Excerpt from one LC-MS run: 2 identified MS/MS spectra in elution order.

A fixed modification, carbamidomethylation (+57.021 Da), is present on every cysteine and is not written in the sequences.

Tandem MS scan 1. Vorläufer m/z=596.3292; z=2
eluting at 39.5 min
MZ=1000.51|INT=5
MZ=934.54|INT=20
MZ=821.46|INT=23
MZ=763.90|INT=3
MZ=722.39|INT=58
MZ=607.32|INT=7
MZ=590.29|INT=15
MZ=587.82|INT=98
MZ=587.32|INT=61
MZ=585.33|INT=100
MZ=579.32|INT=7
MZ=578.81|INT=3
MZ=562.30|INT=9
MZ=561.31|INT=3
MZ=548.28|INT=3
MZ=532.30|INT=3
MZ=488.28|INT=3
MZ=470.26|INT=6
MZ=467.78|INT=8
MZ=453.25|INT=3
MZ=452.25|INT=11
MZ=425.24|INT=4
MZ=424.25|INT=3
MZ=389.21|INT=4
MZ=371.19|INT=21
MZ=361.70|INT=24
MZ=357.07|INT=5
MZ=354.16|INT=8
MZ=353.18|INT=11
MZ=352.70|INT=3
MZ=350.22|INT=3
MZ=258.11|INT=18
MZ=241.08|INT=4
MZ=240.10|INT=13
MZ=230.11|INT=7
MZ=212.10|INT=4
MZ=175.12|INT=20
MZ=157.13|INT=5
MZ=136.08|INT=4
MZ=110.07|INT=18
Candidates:
- QELVHPVVDR	99%
Taxon: Homo sapiens
Fragment matches: y5 at 585.33 | parent-NH3^2+ at 587.82 | parent-H2O^2+ at 587.32 | y6 at 722.39 | y6^2+ at 361.70 | y7 at 821.46 | b3 at 371.19 | y1 at 175.12 | y8 at 934.54 | b2 at 258.11 | immonium H at 110.07 | b5-NH3 at 590.29 | b2-H2O at 240.10 | b4-H2O at 452.25 | b3-H2O at 353.18 | b3-NH3 at 354.16 | y8^2+ at 467.78 | b5 at 607.32 | a2 at 230.11 | a5 at 579.32 | b4 at 470.26 | b9-NH3 at 1000.51 | y3 at 389.21 | b2-NH3 at 241.08 | int LVH at 350.22 | y4 at 488.28 | y9^2+ at 532.30

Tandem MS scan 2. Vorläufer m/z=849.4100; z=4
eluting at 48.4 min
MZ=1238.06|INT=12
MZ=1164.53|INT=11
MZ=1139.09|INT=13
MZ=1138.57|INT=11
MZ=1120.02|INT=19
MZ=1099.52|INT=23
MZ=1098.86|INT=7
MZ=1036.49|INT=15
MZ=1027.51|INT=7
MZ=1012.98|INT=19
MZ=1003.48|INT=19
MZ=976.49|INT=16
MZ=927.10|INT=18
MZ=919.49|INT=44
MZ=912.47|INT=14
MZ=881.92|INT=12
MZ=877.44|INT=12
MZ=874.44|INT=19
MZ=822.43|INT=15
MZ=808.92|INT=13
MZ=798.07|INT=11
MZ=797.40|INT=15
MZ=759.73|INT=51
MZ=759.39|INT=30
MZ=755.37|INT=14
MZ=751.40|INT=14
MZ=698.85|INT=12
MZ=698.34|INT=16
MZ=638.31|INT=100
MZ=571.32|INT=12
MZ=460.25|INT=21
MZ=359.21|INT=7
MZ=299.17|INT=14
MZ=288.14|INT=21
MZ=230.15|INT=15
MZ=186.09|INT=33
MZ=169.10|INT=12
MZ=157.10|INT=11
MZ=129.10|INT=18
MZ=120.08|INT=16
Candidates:
- VGMVTKPANEQSQDFSIHNEDFPALPGSSYK at M+1	90%
Taxon: Homo sapiens
Fragment matches: y6 at 638.31 | y9 at 919.49 | int AN at 186.09 | y9^2+ at 460.25 | b3 at 288.14 | y20^2+ at 1120.02 | y18-H2O^2+ at 1003.48 | a2 at 129.10 | immonium F at 120.08 | int TK at 230.15 | y8 at 822.43 | y7 at 751.40 | b22^2+ at 1238.06 | int PA at 169.10 | b21^2+ at 1164.53 | b2 at 157.10 | b11-NH3 at 1138.57 | b10 at 1027.51

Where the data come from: Species of origin: Homo sapiens. Acquired with HCD fragmentation.